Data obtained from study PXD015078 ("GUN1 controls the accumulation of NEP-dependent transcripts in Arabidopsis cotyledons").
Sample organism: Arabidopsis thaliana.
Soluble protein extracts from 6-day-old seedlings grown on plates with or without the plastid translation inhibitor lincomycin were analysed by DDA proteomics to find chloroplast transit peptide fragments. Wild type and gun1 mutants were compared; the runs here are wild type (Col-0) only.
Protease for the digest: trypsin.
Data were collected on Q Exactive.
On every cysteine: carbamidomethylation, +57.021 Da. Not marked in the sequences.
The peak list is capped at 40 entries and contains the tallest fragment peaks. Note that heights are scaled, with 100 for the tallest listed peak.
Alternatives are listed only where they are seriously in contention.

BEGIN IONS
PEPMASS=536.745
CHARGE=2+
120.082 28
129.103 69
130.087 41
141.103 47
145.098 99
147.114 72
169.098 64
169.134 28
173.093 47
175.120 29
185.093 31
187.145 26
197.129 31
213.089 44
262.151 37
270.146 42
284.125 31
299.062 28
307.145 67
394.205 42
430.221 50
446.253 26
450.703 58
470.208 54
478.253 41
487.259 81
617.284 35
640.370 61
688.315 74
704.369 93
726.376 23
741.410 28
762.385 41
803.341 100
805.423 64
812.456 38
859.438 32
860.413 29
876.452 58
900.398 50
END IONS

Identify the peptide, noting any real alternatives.
TAPDAFYCK (confident, 99%)

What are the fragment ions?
{"y1 +K": 147.114, "y2 +C": 307.145, "y3 +Y": 470.208, "y4 +F": 617.284, "y5 +A": 688.315, "y6 +D": 803.341, "y7 +P": 900.398, "y7^2+": 450.703, "b2 +TA": 173.093, "b3 +P": 270.146, "y1-H2O": 129.103, "y1-NH3": 130.087, "a2": 145.098, "internal APD": 284.125, "Imm-F": 120.082}

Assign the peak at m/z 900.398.
The ion y7 accounts for m/z 900.398: the last 7 residues (PDAFYCK), charge 1+.